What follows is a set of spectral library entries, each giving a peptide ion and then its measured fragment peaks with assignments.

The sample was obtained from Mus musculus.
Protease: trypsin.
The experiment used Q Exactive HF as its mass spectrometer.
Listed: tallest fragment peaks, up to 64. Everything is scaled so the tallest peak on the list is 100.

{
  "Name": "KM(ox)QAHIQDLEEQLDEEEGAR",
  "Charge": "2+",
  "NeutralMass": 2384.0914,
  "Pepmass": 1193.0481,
  "peak_list": [[175.119, 7, "y_1"], [218.316, 3], [303.180, 10, "y_3"], [432.224, 3, "y_4"], [475.231, 3, "b_4"], [548.295, 9, "b_5-CH4SO"], [561.261, 2, "y_5"], [612.290, 4, "b_5"], [661.380, 14, "b_6-CH4SO"], [666.416, 3], [690.306, 19, "y_6"], [725.380, 8, "b_6"], [746.047, 3], [789.434, 3, "b_7-CH4SO"], [805.335, 8, "y_7"], [904.468, 4, "b_8-CH4SO"], [914.157, 3], [918.424, 3, "y_8"], [968.462, 3, "b_8"], [1046.478, 9, "y_9"], [1055.985, 3], [1096.967, 3], [1097.504, 3, "b_19-NH3^2"], [1129.001, 6, "y_19^2"], [1152.052, 11], [1161.051, 100, "precursor-CH4SO^2"], [1175.520, 8, "y_10"], [1184.039, 4, "precursor-H2O^2"], [1184.548, 13, "precursor-NH3^2"], [1304.559, 4, "y_11"], [1417.636, 12, "y_12"], [1532.687, 4, "y_13"], [1533.648, 4], [1643.701, 8, "y_14-NH3"], [1660.730, 14, "y_14"], [1773.802, 9, "y_15"], [1910.897, 3, "y_16"]]
}
Confidence: confident